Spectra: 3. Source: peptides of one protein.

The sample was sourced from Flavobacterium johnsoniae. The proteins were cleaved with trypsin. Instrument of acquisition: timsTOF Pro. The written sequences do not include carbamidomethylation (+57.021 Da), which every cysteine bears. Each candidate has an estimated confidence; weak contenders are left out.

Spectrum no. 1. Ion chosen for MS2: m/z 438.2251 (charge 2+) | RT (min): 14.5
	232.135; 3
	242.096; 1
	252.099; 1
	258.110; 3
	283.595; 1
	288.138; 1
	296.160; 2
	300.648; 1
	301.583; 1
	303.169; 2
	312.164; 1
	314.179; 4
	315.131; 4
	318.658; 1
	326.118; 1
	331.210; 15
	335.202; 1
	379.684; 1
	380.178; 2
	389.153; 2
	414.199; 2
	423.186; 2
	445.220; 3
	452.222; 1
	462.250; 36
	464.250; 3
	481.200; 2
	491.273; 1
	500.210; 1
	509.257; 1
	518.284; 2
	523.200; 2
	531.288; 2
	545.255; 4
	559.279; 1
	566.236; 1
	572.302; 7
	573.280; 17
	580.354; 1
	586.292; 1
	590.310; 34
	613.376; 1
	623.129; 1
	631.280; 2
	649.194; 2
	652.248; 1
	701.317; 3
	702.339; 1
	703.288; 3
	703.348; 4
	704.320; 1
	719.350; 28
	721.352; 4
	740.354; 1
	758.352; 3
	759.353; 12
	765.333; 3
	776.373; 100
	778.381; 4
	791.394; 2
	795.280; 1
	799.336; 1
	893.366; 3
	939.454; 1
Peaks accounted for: 331.210 y3+ +VGR | 462.250 y4+ +M | 590.310 y5+ +Q | 719.350 y6+ +E | 776.373 y7+ +G | 414.199 b4+ | 314.179 y3-NH3+ | 445.220 y4-NH3+ | 573.280 y5-NH3+ | 758.352 y7-H2O+ | 759.353 y7-NH3+ | 379.684 y7-H2O++ | 380.178 y7-NH3++ | 258.110 int EQ | 288.138 int MVG | 315.131 int GEQ
Peptide: VGEQMVGR [almost certain]

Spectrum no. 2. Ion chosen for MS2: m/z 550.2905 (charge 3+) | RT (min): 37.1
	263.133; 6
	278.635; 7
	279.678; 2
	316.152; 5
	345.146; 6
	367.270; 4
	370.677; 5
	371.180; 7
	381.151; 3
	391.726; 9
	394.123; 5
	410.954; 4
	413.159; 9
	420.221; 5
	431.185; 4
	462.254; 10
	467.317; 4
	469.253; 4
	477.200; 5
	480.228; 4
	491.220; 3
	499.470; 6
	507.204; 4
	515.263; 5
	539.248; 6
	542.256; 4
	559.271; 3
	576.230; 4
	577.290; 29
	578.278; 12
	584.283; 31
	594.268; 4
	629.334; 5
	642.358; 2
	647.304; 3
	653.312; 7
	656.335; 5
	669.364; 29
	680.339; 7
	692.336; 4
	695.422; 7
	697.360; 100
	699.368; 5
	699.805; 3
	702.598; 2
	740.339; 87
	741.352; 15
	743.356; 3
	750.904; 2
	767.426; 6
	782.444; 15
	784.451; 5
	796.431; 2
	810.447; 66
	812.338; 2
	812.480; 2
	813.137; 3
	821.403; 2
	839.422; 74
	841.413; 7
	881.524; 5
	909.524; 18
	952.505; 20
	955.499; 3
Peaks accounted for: 462.254 y4+ | 577.290 y5+ +D | 740.339 y6+ +Y | 370.677 y6++ | 839.422 y7+ +V | 420.221 y7++ | 952.505 y8+ +I | 767.426 y14++ | 584.283 b6+ | 697.360 b7+ +L | 810.447 b8+ +I | 909.524 b9+ +V | 559.271 y5-H2O+ | 821.403 y7-H2O+ | 680.339 b7-NH3+ | 699.368 b13-H2O++ | 743.356 b14-NH3++ | 881.524 a9+ | 316.152 int DLS
Peptide: DSGRPALIVYDDLSK [almost certain]

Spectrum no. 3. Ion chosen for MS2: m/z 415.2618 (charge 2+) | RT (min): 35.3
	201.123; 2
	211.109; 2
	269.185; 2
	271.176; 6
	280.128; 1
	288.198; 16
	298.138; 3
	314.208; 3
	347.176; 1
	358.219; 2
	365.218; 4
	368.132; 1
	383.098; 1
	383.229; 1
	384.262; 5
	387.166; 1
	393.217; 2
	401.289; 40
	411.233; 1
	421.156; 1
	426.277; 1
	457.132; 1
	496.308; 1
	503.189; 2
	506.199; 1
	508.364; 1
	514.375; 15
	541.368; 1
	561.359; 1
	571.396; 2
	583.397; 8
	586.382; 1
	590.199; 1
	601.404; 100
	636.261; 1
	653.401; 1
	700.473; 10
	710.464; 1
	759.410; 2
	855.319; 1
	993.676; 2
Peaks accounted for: 288.198 y2+ +LR | 401.289 y3+ +L | 514.375 y4+ +L | 601.404 y5+ +S | 700.473 y6+ +V | 271.176 y2-NH3+ | 384.262 y3-NH3+ | 583.397 y5-H2O+ | 211.109 b2-H2O+ | 298.138 b3-H2O+ | 201.123 a2+ | 314.208 int SLL
Peptide: EVSLLLR [almost certain]

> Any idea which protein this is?
ATP synthase subunit alpha (atpA, A5FL34).

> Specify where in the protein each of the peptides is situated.
VGEQMVGR (100-107), DSGRPALIVYDDLSK (258-272), EVSLLLR (279-285).

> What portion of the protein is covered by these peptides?
The protein has 525 residues and they cover 30 of them (6%).